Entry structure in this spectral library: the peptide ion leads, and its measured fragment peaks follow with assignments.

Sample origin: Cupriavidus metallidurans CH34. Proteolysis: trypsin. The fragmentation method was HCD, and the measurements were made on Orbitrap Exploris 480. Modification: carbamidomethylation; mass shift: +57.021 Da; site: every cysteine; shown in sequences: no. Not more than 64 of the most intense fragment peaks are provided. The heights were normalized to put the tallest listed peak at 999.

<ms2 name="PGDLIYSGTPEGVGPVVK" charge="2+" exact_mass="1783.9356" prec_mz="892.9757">
<mz_values>155.081 159.092 169.097 169.133 175.119 183.149 185.129 189.088 197.129 199.182 201.123 211.144 217.082 226.154 227.103 227.176 229.118 240.146 244.166 246.182 254.150 270.108 284.125 286.139 325.224 326.174 353.218 355.197 383.192 425.246 442.303 468.281 496.277 499.324 562.302 598.392 631.349 636.332 655.418 659.344 735.399 742.387 773.347 847.397 864.311 874.429 881.508 886.430 977.410 982.562 1039.575 1041.559 1083.519 1108.590 1126.607 1130.547 1170.569 1241.611 1271.669 1289.671 1402.750 1403.767 1467.684 1604.744</mz_values>
<intensity_values>90 47 82 84 77 72 48 66 60 56 38 48 92 56 37 56 46 62 52 104 72 999 38 58 44 53 61 520 868 50 136 208 203 375 73 64 68 59 142 52 38 50 46 37 59 53 394 47 38 55 158 61 41 46 276 46 45 48 75 441 81 88 57 73</intensity_values>
<annotation>"b2" "" "" "int. PV-CO" "" "" "" "" "int. PV" "int. LI-CO" "int. DL-CO" "" "" "" "int. PE" "int. LI" "int. DL" "" "" "y2" "int. VGP" "b3" "int. PEG" "int. GDL" "" "" "int. VGPV" "a4" "b4" "" "y4" "a5" "b5" "y5" "" "y6" "a6" "y13-H2O++" "y7" "b6" "" "" "" "" "" "" "y9" "b9-H2O" "" "y10" "y11" "" "" "y12-H2O" "y12" "b11" "" "" "y13-H2O" "y13" "y14" "" "" ""</annotation>
</ms2>
Assignment confidence: 99%